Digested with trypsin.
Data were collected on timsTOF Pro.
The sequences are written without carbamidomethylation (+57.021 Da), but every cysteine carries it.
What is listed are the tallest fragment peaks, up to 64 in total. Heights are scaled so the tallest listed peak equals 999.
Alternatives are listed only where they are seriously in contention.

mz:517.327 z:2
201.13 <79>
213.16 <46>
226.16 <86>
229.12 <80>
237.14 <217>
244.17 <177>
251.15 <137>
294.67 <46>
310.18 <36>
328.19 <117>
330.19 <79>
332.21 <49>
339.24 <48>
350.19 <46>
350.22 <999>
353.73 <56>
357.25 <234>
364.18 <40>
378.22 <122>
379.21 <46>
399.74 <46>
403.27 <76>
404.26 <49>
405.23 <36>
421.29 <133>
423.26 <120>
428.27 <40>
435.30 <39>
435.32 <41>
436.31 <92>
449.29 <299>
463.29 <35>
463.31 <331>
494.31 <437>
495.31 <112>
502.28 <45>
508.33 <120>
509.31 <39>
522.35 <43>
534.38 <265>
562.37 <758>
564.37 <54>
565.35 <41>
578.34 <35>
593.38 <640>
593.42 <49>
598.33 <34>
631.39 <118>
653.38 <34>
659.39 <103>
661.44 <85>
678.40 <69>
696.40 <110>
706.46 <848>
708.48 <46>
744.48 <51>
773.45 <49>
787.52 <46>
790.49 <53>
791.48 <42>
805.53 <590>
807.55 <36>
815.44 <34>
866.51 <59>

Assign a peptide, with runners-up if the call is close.
EVVIVHLPK (prob. 0.99)

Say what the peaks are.
244.17 y2 +PK | 357.25 y3 +L | 494.31 y4 +H | 593.38 y5 +V | 706.46 y6 +I | 353.73 y6++ | 805.53 y7 +V | 403.27 y7++ | 229.12 b2 +EV | 328.19 b3 +V | 226.16 y2-H2O | 339.24 y3-H2O | 310.18 b3-H2O | 423.26 b4-H2O | 659.39 b6-H2O | 201.13 a2 | 237.14 int. VH | 251.15 int. HL | 350.22 int. IVH | 449.29 int. VIVH | 463.31 int. IVHL

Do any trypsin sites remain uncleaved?
No.

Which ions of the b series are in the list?
b2 and b3.

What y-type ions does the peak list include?
y2, y3, y4, y5, y6 and y7.

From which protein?
Kinesin-like protein (EDS130_LOCUS35656, A0A815KE28, Adineta ricciae), residues 262 to 270 (shared; other genes: 3).